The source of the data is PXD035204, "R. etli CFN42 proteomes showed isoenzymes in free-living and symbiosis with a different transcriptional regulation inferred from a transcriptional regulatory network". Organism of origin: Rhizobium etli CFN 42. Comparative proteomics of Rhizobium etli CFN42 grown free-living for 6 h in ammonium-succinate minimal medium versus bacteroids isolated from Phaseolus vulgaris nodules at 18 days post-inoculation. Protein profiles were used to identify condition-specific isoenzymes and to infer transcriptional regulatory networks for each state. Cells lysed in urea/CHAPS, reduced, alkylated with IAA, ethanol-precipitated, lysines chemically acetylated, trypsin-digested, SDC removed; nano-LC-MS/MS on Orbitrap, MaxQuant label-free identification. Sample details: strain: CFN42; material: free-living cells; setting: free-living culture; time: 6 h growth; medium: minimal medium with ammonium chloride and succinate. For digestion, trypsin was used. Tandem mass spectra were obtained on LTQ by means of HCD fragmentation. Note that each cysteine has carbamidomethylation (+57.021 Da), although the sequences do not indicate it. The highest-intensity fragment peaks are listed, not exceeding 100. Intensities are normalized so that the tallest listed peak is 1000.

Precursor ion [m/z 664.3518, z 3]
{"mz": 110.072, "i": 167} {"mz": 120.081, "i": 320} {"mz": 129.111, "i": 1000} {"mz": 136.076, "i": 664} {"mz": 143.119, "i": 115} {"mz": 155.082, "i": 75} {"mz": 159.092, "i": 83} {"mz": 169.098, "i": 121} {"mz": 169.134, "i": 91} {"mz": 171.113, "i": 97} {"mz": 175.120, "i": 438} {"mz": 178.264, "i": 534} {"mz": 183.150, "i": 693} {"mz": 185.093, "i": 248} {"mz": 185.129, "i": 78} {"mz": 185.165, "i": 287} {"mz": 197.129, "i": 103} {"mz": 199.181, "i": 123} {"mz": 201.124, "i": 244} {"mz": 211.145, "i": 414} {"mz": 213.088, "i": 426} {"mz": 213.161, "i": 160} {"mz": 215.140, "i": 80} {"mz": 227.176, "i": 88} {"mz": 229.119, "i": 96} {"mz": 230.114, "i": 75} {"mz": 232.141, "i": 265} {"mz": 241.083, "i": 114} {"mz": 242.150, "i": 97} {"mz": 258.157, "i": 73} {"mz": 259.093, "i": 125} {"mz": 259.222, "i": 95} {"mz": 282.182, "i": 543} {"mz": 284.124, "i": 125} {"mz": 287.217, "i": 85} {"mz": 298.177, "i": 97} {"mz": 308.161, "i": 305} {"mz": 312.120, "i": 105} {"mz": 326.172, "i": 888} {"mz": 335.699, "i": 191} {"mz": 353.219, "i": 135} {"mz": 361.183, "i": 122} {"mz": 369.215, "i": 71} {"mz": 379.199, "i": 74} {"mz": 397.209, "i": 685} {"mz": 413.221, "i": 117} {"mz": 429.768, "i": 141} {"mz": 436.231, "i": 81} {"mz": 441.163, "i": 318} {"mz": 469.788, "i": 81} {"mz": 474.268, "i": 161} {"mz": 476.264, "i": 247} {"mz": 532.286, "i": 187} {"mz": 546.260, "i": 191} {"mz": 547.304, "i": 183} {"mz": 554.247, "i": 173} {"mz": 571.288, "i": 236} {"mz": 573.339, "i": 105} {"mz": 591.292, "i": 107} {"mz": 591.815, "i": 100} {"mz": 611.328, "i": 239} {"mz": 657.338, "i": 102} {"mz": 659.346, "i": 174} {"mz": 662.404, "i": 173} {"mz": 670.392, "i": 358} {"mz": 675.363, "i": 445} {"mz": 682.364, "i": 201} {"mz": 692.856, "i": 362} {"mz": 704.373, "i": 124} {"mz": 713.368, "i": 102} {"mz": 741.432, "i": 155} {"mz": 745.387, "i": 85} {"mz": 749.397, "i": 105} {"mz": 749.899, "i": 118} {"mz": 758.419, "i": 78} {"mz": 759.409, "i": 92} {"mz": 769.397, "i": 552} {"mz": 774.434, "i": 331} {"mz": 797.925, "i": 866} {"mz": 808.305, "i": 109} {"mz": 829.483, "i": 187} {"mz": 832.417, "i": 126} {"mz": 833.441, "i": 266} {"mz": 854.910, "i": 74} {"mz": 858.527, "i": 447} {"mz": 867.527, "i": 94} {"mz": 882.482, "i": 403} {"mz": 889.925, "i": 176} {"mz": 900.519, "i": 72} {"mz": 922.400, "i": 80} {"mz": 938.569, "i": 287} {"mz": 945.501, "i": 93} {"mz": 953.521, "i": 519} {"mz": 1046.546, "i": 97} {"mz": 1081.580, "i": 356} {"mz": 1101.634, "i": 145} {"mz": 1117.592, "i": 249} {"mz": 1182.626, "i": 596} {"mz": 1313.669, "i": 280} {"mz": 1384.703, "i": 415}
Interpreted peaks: y1 +R at 175.120 | y2 +G at 232.141 | y3 +E at 361.183 | y4 +L at 474.268 | y5 +H at 611.328 | y6 +A at 682.364 | y7 +S at 769.397 | y8 +L at 882.482 | y9 +A at 953.521 | y10 +Q at 1081.580 | y11 +T at 1182.626 | y11++ at 591.815 | y12 +M at 1313.669 | y12++ at 657.338 | y13 +A at 1384.703 | y13++ at 692.856 | y14++ +I at 749.397 | y15++ +P at 797.925 | y16++ +A at 833.441 | b2 +DP at 213.088 | b3 +I at 326.172 | b4 +A at 397.209 | y10-H2O++ at 532.286 | b3-H2O at 308.161 | b4-H2O at 379.199 | a2 at 185.093 | a3 at 298.177 | a4 at 369.215 | internal-AP at 169.098 | internal-PI-CO at 183.150 | internal-IA at 185.129 | internal-LS at 201.124 | internal-PI at 211.145 | internal-TQ at 230.114 | internal-PIA at 282.182 | internal-APIA at 353.219 | internal-PIAM at 413.221 | imm H at 110.072 | y14++ isotope at 749.899
Possible identities:
- DPIAPIAMTQALSAHLEGR (confidence 99%)
Elemental formula: C86H143N25O27S; Monoisotopic mass: 1990.0306 Da; Mass error: +1.5 ppm; Intensity explained: 52%; Cleavages seen: 17 of 18; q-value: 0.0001; Order not shown by the fragments: D1-P2